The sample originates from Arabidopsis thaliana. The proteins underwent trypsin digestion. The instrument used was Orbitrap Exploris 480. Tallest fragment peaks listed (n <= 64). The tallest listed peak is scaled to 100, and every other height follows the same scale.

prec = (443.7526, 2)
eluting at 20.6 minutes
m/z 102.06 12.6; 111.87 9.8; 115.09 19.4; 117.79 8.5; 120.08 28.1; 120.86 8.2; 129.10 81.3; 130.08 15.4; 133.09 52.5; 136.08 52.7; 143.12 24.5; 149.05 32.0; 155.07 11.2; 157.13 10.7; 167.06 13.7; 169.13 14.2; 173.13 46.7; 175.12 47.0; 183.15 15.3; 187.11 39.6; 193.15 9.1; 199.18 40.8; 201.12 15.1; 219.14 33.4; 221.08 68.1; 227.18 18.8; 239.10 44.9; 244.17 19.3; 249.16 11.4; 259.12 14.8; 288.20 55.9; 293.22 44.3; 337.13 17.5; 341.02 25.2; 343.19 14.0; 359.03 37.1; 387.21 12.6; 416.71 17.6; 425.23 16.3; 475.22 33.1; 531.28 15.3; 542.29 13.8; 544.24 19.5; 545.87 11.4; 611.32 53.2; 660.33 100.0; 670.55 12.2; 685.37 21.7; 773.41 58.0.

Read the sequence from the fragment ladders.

Converting the precursor at m/z 443.7526 (2+) to neutral mass gives 885.491 Da.

y ladder from the C-terminus, baseline water + proton = 19.018:
y1 175.12: +156.10 = R
y2 288.20: +113.08 = L/I
y4 531.28: +243.08 = a gap that fits D + Q, or E + N (order open)
y5 660.33: +129.05 = E
y6 773.41: +113.08 = L/I
Step from the last y ion to MH+: 113.09 = L/I

Combined: LLE[243.08 Da]LR. These steps give only the mass of each gap. L is written for L/I.

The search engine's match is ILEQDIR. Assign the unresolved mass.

Gap 243.08 -> QD (243.086)
Whole peptide: calculated 885.492 Da, measured 885.491.

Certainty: fairly high
Identified fragments: 102.06 immonium E, 175.12 y1+, 199.18 a2+, 227.18 b2+, 288.20 y2+, 387.21 y6++, 531.28 y4+, 660.33 y5+, 773.41 y6+